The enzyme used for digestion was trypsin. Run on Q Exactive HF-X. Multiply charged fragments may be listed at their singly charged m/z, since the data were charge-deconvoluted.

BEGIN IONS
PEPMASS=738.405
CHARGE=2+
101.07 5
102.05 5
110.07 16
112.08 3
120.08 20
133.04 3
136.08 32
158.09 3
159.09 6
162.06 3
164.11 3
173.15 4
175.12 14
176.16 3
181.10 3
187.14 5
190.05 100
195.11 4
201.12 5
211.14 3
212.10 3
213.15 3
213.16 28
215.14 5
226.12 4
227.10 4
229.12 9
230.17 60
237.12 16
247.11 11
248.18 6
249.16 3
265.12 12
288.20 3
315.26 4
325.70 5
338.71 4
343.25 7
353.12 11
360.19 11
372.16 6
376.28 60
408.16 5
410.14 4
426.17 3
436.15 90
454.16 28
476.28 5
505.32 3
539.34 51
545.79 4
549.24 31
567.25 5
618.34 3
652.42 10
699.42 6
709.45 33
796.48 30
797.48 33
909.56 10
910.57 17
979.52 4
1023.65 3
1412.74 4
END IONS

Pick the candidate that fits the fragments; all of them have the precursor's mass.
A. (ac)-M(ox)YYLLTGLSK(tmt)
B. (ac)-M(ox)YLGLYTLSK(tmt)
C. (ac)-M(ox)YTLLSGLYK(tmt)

It is C, (ac)-M(ox)YTLLSGLYK(tmt). b and y ion matches: 3 for A, 3 for B and 10 for C.

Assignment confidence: very high, 99%
What each peak is:
190.05: b1
436.15: b3-H2O
376.28: y1
230.17: tag ion
539.34: y2
709.45: y4
136.08: immonium Y
549.24: b4-H2O
796.48: y5
454.16: b3
237.12: YT-CO internal
265.12: YT internal
247.11: YT-H2O internal
353.12: b2
652.42: y3
909.56: y6
201.12: LS internal
215.14: TL internal
187.14: TL-CO internal
567.25: b4
162.06: a1
426.17: a3